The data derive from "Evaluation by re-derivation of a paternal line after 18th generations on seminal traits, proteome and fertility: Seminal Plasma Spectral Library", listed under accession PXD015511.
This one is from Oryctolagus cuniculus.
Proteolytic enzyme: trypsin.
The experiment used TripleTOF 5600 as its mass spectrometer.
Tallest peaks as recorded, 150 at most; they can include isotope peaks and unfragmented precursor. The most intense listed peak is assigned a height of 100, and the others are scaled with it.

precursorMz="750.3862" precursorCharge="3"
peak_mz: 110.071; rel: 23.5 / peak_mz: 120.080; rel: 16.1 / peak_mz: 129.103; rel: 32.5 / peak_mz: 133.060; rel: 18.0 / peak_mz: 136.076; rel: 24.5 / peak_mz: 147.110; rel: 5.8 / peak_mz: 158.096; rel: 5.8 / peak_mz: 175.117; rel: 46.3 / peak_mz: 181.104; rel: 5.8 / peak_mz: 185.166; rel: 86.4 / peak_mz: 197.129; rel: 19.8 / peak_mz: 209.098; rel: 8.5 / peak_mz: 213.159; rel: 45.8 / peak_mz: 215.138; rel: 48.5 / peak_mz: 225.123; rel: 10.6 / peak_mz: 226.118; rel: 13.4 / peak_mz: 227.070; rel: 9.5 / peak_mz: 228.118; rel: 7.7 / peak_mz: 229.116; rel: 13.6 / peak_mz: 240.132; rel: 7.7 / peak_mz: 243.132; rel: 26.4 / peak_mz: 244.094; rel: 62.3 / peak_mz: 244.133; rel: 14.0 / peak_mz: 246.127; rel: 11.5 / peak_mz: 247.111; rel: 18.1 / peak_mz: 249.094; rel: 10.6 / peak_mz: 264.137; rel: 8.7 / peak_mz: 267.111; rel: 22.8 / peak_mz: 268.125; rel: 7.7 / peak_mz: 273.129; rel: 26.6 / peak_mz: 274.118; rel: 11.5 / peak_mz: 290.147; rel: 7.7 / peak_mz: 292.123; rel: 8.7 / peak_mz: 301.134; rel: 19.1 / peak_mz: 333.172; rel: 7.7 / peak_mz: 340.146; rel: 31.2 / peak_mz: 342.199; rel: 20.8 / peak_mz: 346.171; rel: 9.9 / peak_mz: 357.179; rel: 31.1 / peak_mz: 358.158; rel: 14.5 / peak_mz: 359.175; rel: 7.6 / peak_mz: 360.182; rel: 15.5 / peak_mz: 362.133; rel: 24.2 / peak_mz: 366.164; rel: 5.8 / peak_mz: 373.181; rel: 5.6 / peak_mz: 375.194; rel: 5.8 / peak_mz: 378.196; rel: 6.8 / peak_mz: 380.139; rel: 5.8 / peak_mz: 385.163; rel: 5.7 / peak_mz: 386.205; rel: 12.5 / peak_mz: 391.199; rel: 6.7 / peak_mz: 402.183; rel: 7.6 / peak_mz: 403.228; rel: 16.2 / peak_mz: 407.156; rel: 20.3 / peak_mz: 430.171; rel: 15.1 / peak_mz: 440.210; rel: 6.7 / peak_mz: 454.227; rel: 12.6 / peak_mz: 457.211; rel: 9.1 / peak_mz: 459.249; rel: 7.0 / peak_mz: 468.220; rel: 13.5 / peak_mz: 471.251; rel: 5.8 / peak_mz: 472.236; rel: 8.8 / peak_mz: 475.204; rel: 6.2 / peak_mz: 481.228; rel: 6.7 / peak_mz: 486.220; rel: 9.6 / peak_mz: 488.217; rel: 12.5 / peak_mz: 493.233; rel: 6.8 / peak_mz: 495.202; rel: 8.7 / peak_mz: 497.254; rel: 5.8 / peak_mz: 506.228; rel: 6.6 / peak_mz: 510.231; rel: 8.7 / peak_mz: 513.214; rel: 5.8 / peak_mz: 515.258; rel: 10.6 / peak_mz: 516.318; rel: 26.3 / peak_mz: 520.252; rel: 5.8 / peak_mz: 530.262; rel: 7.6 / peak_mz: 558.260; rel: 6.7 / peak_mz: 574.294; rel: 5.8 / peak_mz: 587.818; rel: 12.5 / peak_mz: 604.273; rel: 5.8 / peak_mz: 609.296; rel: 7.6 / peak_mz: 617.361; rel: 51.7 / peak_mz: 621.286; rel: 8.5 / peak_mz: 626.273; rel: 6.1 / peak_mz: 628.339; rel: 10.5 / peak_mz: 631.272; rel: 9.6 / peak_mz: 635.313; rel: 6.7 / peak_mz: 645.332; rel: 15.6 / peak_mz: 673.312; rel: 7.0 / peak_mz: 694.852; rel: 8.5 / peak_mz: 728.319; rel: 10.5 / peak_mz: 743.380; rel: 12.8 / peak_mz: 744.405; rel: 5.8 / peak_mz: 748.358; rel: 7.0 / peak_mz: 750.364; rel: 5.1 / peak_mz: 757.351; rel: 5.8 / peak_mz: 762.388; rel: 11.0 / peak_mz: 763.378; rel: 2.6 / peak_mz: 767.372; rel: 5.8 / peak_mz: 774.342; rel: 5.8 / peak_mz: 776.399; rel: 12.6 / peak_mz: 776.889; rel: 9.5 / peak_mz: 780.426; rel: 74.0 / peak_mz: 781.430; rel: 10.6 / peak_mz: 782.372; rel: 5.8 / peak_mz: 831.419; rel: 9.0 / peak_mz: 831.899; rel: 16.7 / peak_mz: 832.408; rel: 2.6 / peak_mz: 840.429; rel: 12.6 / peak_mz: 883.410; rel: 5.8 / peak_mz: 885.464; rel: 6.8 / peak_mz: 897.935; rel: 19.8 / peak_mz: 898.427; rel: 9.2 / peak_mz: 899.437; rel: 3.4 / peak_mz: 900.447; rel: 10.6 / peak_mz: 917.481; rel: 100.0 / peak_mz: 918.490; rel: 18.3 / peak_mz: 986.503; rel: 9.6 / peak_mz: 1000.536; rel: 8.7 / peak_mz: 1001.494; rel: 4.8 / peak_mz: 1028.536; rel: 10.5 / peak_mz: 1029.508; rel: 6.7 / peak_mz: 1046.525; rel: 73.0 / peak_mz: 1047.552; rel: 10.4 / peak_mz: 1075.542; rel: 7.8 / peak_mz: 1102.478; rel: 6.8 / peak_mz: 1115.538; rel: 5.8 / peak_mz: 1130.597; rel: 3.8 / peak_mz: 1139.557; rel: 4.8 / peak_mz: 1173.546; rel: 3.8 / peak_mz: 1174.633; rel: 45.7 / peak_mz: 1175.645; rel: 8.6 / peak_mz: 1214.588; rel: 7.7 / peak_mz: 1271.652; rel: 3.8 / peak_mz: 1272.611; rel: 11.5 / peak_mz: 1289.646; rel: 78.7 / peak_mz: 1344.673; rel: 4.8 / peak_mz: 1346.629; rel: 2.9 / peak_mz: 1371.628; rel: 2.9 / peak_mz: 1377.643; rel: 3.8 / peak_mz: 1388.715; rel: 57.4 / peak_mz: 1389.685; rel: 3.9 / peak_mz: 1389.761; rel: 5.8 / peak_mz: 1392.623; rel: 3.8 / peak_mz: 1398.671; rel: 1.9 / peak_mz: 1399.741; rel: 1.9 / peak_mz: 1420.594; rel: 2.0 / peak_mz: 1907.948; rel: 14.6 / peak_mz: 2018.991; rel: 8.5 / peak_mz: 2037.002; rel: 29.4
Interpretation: VIELDQYVDKEHYTLIDR (confidence 0.99)
Modifications: none; Formula: C101H157N25O33; Mass error: -0.4 ppm; Matched intensity: 63%; Cleavages seen: 16 of 17; From protein: Ectonucleotide pyrophosphatase/phosphodiesterase family member 5 (ENPP5, G1T4E0); Protein positions: 249-266; Taxon: Oryctolagus cuniculus; Precursor neutral mass: 2248.137 Da
Marked peaks:
- 110.07: immonium H
- 136.08: immonium Y
- 175.12: y1
- 185.17: a2
- 197.13: internal TL-H2O
- 213.16: b2
- 215.14: internal TL
- 225.12: internal IE-H2O
- 229.12: internal LD
- 243.13: internal IE
- 244.09: internal DQ
- 267.11: internal EH
- 290.15: y2
- 342.20: b3
- 357.18: internal LDQ
- 358.16: internal ELD
- 386.21: y3-NH3
- 391.20: internal QYV
- 403.23: y3
- 407.16: internal DQY
- 430.17: internal EHY
- 459.25: y7^2+
- 472.24: internal VDKE
- 486.22: internal ELDQ
- 510.23: internal DKEH
- 515.26: y8-NH3^2+
- 516.32: y4
- 587.82: y9^2+
- 617.36: y5
- 645.33: y10^2+
- 694.85: y11^2+
- 767.37: y12-H2O^2+
- 776.40: y12^2+
- 780.43: y6
- 781.43: y6 M+1
- 831.42: y13-H2O^2+
- 831.90: y13-NH3^2+
- 832.41: y13-NH3^2+ M+1
- 840.43: y13^2+
- 897.94: y14^2+
- 900.45: y7-NH3
- 917.48: y7
- 918.49: y7 M+1
- 1028.54: y8-H2O
- 1029.51: y8-NH3
- 1046.53: y8
- 1075.54: b9
- 1174.63: y9
- 1175.65: y9 M+1
- 1271.65: y10-H2O
- 1272.61: y10-NH3
- 1289.65: y10
- 1388.72: y11
- 1907.95: y15
- 2018.99: y16-H2O
- 2037.00: y16